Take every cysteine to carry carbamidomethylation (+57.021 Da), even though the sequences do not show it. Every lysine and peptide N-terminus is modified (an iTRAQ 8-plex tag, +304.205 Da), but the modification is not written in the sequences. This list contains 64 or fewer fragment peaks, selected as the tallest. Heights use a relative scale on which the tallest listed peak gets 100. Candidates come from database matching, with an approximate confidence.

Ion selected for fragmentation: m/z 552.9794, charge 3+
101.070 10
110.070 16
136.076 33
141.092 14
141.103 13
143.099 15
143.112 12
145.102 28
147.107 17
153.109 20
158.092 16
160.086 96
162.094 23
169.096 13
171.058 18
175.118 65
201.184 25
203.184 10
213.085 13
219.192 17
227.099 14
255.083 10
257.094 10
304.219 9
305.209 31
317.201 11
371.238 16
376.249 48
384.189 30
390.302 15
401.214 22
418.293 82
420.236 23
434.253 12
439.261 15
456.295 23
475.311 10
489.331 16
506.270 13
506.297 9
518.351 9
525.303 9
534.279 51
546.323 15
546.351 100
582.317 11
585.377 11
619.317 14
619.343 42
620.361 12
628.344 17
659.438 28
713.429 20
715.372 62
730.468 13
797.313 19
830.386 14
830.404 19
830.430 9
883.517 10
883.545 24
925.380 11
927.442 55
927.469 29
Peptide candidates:
1. IQIAPDSGGLPER | firm
Error: +0.9 ppm | Share of listed intensity explained: 38% | Bond coverage: 9 of 12 | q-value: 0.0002 | Source protein: Far upstream element-binding protein 1 (Fubp1, Q91WJ8) | Residues: 130-142 | Measured neutral mass: 1655.916 Da | Order not shown by the fragments: G8-L10, P11-E12
Peak labels: 101.07 Q immonium, 158.09 y1-NH3, 175.12 y1, 305.21 intact tag, 384.19 y3-NH3, 390.30 a1, 401.21 y3, 418.29 b1, 518.35 a2, 546.35 b2, 628.34 y6, 659.44 b3, 715.37 y7, 730.47 b4, 830.40 y8, 927.44 y9

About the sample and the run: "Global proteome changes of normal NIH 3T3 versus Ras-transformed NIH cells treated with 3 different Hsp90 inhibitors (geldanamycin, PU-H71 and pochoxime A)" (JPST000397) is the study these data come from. Sample from Mus musculus. An isogenic pair of normal and Ras-transformed NIH-3T3 mouse fibroblasts was used to test how three chemically different Hsp90 inhibitors (geldanamycin, PU-H71, pochoxime A) change the proteome, and whether transformed cells are more sensitive. Cells were treated at IC25 doses or with DMSO for 24 h, and the eight conditions were multiplexed with iTRAQ 8-plex in three biological experiments, each fractionated before LC-MS/MS. Recorded for this sample: material: cultured fibroblast cells; time: 24 h treatment; medium: DMEM with 10% fetal bovine serum; mixed in run: normal NIH-3T3 and Ras-transformed NIH-3T3 cells treated with vehicle (DMSO), geldanamycin, PU-H71 or pochoxime A. Digest: trypsin. Run on TripleTOF 5600.